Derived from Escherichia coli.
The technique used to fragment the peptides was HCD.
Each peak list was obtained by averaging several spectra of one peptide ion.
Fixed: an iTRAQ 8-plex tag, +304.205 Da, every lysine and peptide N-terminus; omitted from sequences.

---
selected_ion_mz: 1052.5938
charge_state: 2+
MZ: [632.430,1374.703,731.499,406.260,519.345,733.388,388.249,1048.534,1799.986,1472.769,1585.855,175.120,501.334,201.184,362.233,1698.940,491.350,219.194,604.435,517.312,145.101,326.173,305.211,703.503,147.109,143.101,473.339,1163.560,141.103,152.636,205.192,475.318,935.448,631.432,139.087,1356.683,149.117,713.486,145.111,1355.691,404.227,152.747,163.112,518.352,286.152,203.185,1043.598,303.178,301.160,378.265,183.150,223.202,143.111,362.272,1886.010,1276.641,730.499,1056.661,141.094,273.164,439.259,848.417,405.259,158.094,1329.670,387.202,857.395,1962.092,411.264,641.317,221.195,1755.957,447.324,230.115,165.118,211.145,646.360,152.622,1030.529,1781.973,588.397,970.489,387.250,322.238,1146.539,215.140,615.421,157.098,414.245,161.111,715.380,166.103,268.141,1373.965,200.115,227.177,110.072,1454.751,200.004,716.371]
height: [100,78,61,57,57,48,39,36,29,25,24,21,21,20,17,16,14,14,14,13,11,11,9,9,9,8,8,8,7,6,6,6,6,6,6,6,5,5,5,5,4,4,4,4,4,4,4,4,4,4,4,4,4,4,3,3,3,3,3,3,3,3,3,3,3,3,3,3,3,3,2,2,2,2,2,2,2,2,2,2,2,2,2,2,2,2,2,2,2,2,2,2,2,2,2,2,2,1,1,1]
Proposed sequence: TILVPIDISDSELTQR
Posterior probability: 0.99
Close rivals: nothing close
Modifications: only the fixed ones | Molecular formula: C85[13C]7H158N23[15N]O31 | Protein match: Universal stress protein F (uspF, P37903) | Position in protein: 4-19 | Taxon: Escherichia coli
Peaks accounted for: y1+ 175.12 | y2+ 303.18 | y3+ 404.23 | y4+ 517.31 | y5+ 646.36 | y6+ 733.39 | y7+ 848.42 | y8+ 935.45 | y9+ 1048.53 | y10+ 1163.56 | y11+ 1276.64 | y13+ 1472.77 | y14+ 1585.86 | y15+ 1698.94 | b1+ 406.26 | b2+ 519.35 | b3+ 632.43 | b4+ 731.50 | b7+ 1056.66 | y1-NH3+ 158.09 | y2-NH3+ 286.15 | y3-NH3+ 387.20 | y6-H2O+ 715.38 | y6-NH3+ 716.37 | y9-H2O+ 1030.53 | y10-NH3+ 1146.54 | y12-H2O+ 1355.69 | y12-NH3+ 1356.68 | y13-H2O+ 1454.75 | b2-H2O+ 501.33 | b4-H2O+ 713.49 | a1+ 378.27 | a2+ 491.35 | a3+ 604.44 | a4+ 703.50 | precursor-H2O++ 1043.60 | internal PI-CO 183.15 | internal PI 211.15 | internal LT 215.14 | internal IL 227.18 | internal TQ 230.12 | internal PID 326.17 | internal PIDI 439.26 | internal PIDISD 641.32 | tag ion 305.21